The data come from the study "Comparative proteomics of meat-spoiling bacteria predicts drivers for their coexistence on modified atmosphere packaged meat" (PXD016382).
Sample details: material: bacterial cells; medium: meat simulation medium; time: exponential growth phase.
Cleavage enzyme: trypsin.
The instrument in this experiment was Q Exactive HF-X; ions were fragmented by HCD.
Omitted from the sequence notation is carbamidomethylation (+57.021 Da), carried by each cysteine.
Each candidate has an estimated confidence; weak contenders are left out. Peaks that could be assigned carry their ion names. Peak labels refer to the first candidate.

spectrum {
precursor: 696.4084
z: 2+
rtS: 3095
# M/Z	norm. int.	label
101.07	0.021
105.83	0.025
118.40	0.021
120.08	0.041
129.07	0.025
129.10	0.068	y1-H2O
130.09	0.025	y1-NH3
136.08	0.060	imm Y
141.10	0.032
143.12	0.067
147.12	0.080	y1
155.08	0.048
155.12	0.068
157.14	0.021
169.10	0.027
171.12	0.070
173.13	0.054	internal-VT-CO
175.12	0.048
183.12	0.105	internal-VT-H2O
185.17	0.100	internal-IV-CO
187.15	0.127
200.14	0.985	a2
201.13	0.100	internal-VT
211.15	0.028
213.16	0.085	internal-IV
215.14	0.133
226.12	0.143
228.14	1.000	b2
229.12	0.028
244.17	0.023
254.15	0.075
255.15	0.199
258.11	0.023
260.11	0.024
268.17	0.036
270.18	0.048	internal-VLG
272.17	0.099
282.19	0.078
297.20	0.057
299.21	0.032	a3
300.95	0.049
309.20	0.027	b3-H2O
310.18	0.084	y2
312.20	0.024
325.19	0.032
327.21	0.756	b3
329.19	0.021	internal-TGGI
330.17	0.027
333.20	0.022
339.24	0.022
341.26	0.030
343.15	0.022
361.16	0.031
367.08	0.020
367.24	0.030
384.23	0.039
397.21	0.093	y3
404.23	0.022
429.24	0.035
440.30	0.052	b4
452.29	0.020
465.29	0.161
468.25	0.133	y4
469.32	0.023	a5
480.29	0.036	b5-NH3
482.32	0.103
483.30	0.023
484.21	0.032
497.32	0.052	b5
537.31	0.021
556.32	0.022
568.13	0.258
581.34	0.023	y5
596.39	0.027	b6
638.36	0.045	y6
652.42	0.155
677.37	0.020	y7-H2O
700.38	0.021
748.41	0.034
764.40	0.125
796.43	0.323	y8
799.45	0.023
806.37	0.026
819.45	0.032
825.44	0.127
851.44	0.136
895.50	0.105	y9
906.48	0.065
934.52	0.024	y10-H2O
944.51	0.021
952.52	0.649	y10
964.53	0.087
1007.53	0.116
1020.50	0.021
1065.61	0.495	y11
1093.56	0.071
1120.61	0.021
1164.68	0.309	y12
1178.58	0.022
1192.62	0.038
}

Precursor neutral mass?
The expression (m/z − 1.00728) × 2 evaluates to 1390.802 Da.

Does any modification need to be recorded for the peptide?
Negative.

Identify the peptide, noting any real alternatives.
NIVLGVTGGIASYK, probability 99%
Likely also present: GITITSAATTAAWK, 2+, precursor 696.39. Ions: b2 171.12, b3 272.17, y2 333.20, y3 404.23, y7 748.41, y8 819.45, y9 906.48, y10 1007.53, y11 1120.61